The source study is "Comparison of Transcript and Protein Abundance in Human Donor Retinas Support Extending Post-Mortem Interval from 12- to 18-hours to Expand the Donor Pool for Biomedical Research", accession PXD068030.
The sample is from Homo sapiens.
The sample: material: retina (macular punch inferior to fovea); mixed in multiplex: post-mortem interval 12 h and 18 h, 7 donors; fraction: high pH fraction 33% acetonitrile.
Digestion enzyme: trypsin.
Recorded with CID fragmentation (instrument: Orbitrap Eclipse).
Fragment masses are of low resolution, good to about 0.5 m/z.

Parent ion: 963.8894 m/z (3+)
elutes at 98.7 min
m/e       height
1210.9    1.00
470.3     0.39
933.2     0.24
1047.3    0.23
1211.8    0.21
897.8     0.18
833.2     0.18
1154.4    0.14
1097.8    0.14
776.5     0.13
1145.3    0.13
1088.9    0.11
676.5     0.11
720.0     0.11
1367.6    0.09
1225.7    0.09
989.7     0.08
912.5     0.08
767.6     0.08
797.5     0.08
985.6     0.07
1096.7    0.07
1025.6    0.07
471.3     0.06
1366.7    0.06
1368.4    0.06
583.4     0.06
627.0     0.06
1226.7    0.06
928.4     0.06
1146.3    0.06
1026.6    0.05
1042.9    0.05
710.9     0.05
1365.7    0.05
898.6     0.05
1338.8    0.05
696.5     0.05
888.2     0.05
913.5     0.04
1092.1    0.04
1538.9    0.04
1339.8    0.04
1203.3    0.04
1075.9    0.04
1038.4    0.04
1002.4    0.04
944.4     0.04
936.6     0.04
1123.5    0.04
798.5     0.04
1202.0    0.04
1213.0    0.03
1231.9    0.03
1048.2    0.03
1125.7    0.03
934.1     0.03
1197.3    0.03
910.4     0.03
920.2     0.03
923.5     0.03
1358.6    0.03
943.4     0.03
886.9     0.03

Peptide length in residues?
The peptide has 22 residues.

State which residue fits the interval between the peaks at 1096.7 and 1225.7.
The gap comes to 129.0. The residue that fits is glutamate (E), residue mass 129.0.

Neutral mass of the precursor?
A neutral mass of 2888.646 Da follows from (m/z − 1.00728) × 3.

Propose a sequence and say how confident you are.
(+304.21)-K(+304.21)EGNASGVSLLEALDTILPPTR
Confidence: 0.99

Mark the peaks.
470.3  y4
471.3  y4 isotope
583.4  y5
627.0  b7++
676.5  b8++
696.5  y6
720.0  b9++
767.6  b10-H2O++
776.5  b10++
797.5  y7
798.5  y7 isotope
833.2  b11++
897.8  b12++
912.5  y8
913.5  y8 isotope
933.2  b13++
989.7  b14++
1025.6  y9
1026.6  y9 isotope
1047.3  b15++
1088.9  b16-H2O++
1096.7  y10
1097.8  b16++
1145.3  b17-H2O++
1154.4  b17++
1210.9  b18++
1225.7  y11
1226.7  y11 isotope
1338.8  y12
1339.8  y12 isotope
1538.9  y14

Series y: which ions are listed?
y4, y5, y6, y7, y8, y9, y10, y11, y12 and y14.